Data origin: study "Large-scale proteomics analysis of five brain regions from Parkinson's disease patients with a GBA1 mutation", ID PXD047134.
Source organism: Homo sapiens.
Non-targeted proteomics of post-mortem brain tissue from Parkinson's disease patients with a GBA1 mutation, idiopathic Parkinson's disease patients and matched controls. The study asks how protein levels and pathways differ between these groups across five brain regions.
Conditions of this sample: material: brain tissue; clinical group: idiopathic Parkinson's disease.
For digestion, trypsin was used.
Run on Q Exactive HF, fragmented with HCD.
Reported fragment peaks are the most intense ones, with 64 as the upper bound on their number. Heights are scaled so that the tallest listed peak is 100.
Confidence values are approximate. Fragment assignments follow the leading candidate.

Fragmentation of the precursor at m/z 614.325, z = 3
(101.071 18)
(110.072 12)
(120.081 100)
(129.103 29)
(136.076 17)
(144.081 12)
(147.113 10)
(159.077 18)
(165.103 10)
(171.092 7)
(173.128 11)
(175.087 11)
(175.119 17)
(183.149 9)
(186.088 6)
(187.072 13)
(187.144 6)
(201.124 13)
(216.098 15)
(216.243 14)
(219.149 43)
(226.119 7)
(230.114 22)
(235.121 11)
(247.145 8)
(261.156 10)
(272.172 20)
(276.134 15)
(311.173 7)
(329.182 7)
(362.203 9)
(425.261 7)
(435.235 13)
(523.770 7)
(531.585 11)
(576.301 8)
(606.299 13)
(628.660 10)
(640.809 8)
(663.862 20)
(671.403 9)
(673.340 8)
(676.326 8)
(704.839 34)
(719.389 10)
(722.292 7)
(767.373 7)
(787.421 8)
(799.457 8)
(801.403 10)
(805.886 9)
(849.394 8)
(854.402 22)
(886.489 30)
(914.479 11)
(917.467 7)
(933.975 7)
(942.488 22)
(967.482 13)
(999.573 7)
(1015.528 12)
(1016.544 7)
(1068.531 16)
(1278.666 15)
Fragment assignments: 663.862: y11++, 159.077: a2, 101.071: imm. Q, 136.076: imm. Y, 175.119: y1, 187.072: b2, 435.235: y3, 110.072: imm. H, 1015.528: y8, 914.479: y7, 719.389: y12-NH3++, 801.403: y6, 673.340: y5
Proposed sequence: GELSQPTLTIQTHPYR, almost certain, 99%
Modified residues: none
Calculated mass: 1839.9479 Da
Intensity explained: 20%
Bonds covered: 8 of 15
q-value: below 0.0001
Order not shown by the fragments: G1-E2, L3-Q5, P6-L8, T12-H13, P14-Y15